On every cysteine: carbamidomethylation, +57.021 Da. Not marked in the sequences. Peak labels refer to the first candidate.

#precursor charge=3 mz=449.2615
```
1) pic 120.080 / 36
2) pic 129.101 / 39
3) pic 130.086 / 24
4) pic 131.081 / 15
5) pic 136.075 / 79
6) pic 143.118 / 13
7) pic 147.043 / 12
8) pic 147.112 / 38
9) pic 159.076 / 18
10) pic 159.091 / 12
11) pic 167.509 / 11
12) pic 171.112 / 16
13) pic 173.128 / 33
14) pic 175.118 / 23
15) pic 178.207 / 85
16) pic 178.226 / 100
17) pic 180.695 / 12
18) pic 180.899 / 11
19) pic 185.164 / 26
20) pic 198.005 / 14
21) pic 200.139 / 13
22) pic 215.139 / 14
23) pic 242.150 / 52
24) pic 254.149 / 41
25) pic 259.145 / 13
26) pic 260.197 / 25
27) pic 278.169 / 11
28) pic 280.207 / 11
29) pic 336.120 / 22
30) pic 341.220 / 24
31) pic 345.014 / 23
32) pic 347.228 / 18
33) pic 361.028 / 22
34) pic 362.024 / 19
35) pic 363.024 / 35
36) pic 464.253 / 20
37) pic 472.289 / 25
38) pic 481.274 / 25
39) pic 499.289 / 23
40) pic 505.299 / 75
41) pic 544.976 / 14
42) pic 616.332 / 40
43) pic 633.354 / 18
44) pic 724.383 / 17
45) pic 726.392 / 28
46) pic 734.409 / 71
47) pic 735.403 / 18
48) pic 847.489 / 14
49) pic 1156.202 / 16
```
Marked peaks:
147.112	y1 +K
260.197	y2 +L
347.228	y3 +S
505.299	y5 +GT
633.354	y6 +Q
734.409	y7 +T
847.489	y8 +I
159.076	b2 +GT
499.289	b5 +IQV
129.101	y1-H2O
130.086	y1-NH3
616.332	y6-NH3
254.149	b3-H2O
481.274	b5-H2O
131.081	a2
341.220	int(IQV)
ID: GTIQVITQGTSLK
Estimated probability: 0.99
Chemical formula: C58H104N16O20; Mass error: +1.0 ppm; Intensity explained: 37%; Bonds covered: 8 of 12; Protein match: D-3-phosphoglycerate dehydrogenase (PHGDH, O43175); Protein positions: 352-364; Taxon: Homo sapiens; Measured neutral mass: 1344.763 Da; Order taken from the database: G1-T2, I3-V5, G9-T10

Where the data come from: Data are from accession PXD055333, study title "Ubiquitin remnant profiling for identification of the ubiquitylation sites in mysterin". The sample comes from Homo sapiens. Experimental condition: strain: HEK293T; material: cells; genotype: mysterin RING finger and ATPase mutant (H4014N/K2426A/K2775A) overexpression; extract: K-ε-GG ubiquitin remnant peptide enrichment. Proteolytic enzyme: trypsin. Tandem mass spectra were obtained on Orbitrap Fusion Lumos by means of HCD fragmentation.